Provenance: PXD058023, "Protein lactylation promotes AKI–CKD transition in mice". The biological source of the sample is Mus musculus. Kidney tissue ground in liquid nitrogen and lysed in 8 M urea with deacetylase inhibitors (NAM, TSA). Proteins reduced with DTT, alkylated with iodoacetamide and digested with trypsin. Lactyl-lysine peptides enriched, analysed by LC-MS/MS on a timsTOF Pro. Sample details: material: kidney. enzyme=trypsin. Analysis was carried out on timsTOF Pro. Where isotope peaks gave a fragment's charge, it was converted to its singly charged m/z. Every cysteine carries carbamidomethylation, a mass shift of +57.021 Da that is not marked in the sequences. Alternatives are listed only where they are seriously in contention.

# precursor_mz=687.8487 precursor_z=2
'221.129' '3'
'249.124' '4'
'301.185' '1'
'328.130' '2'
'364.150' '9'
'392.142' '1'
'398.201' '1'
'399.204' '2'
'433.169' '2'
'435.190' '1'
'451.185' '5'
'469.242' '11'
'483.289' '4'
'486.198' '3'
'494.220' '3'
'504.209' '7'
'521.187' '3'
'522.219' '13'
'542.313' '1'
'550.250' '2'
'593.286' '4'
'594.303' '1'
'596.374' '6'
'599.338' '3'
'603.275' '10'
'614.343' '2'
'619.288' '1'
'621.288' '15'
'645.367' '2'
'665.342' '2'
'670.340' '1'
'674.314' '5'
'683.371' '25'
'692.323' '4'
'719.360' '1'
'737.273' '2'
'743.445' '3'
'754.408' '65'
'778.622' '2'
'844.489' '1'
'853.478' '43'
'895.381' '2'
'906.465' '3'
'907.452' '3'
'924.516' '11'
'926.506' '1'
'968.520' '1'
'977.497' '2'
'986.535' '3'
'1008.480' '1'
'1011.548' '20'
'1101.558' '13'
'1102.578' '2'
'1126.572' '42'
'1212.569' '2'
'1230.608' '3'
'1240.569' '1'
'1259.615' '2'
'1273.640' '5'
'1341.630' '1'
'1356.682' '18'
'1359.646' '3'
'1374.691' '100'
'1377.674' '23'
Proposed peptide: TFDSAVAK[+86.0368]ALEH, probability 90%
Monoisotopic mass: 1373.6827 Da
Matched intensity: 75%
Backbone bonds with an ion: 9 of 11
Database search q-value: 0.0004
Protein match: MICOS complex subunit Mic60 (Immt, Q8CAQ8)
Protein positions: 443-454
Taxon: Mus musculus
Termini: one end was not made by the enzyme
Identified fragments: 398.201 [y(3)], 469.242 [y(4)], 683.371 [y(5)], 754.408 [y(6)], 853.478 [y(7)], 924.516 [y(8)], 1011.548 [y(9)], 1126.572 [y(10)], 1273.640 [y(11)], 249.124 [b(2)], 364.150 [b(3)], 451.185 [b(4)], 522.219 [b(5)], 621.288 [b(6)], 692.323 [b(7)], 906.465 [b(8)], 977.497 [b(9)], 433.169 [b(4)-H2O], 504.209 [b(5)-H2O], 603.275 [b(6)-H2O], 674.314 [b(7)-H2O], 221.129 [a(2)], 1374.691 [precursor]